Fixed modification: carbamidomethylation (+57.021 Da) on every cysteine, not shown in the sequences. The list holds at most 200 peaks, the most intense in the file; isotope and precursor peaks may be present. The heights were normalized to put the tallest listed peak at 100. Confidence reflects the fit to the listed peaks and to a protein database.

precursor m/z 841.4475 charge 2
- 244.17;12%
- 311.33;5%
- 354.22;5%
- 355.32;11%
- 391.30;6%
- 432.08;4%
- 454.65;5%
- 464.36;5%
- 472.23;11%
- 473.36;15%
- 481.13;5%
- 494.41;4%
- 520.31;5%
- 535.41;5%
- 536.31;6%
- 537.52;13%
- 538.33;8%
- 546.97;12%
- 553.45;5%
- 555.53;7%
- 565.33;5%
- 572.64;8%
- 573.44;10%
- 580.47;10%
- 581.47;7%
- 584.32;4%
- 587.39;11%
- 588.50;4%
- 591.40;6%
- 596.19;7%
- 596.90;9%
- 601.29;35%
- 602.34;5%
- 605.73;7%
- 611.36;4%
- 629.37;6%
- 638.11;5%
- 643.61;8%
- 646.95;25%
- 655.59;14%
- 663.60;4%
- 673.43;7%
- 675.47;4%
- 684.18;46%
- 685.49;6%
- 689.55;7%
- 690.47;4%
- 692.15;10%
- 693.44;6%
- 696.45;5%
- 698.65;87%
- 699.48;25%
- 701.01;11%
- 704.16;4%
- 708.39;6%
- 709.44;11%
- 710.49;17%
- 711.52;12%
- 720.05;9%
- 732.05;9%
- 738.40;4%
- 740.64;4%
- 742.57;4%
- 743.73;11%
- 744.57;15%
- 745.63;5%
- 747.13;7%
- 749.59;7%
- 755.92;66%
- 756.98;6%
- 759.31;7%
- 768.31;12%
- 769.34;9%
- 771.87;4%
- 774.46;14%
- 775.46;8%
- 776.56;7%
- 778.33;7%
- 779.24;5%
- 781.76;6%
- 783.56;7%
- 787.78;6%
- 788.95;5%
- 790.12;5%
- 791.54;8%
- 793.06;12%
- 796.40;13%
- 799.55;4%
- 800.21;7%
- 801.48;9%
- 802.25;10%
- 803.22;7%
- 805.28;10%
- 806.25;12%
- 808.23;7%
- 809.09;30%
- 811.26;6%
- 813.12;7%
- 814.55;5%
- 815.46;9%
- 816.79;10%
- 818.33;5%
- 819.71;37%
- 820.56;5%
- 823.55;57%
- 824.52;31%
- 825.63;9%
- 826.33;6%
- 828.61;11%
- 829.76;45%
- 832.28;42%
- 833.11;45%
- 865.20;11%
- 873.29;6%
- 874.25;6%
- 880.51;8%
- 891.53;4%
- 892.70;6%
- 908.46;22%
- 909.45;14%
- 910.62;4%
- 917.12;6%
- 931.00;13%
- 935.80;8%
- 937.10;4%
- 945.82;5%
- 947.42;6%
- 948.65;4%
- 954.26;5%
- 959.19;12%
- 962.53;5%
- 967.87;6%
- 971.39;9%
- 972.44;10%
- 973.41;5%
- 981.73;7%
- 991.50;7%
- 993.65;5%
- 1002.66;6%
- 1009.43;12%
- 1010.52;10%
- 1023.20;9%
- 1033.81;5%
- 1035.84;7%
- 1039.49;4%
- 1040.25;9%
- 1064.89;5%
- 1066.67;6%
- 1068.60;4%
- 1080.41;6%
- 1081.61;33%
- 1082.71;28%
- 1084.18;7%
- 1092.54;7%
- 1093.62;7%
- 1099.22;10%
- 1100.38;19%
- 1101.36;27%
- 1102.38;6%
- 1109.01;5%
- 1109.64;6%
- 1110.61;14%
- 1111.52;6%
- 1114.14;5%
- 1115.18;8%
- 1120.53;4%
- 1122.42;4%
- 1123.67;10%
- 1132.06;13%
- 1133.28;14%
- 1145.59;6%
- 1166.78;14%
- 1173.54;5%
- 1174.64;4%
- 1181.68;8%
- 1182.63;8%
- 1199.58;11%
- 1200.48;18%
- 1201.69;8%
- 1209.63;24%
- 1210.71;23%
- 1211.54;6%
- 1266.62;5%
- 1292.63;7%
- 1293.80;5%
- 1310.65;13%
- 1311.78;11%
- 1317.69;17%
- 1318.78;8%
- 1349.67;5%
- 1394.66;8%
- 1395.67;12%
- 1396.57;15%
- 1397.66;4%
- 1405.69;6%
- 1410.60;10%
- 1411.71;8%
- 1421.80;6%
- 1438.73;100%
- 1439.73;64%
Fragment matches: 244.17 y2; 354.22 y3-H2O; 472.23 b3; 473.36 y4; 584.32 b4-NH3; 601.29 b4; 602.34 b4 13C; 673.43 y6; 684.18 y12²⁺; 774.46 y7; 775.46 y7 13C; 778.33 b6-NH3; 832.28 precursor-H2O²⁺; 880.51 a7; 891.53 b7-NH3; 908.46 b7; 909.45 b7 13C; 991.50 b8-H2O; 1009.43 b8; 1010.52 b8 13C; 1081.61 y10; 1082.71 y10 13C; 1092.54 b9-H2O; 1110.61 b9; 1111.52 b9 13C; 1209.63 b10; 1210.71 y11; 1211.54 y11 13C; 1292.63 b11-H2O; 1293.80 b11-H2O 13C; 1310.65 b11; 1311.78 b11 13C; 1421.80 b12-NH3; 1438.73 b12; 1439.73 b12 13C
Rank 1: WEREPPITTVTQPK (99%)
Elemental formula: C76H120N20O23
Monoisotopic mass: 1680.8835 Da
Precursor mass error: -1.8 ppm
Intensity explained: 28%
Bonds covered: 9 of 13
Measured neutral mass: 1680.880 Da
Residues the ladder does not order: W1-E2, P5-I7, P13-K14

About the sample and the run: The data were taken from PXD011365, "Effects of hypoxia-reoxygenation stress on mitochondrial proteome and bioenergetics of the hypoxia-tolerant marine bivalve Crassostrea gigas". Sample: Magallana gigas. Sample conditions: material: gill mitochondria; extract: phosphoprotein-enriched mitochondrial proteins. Proteins were proteolysed with trypsin. Fragments were measured at unit resolution, so match them within 0.5 m/z.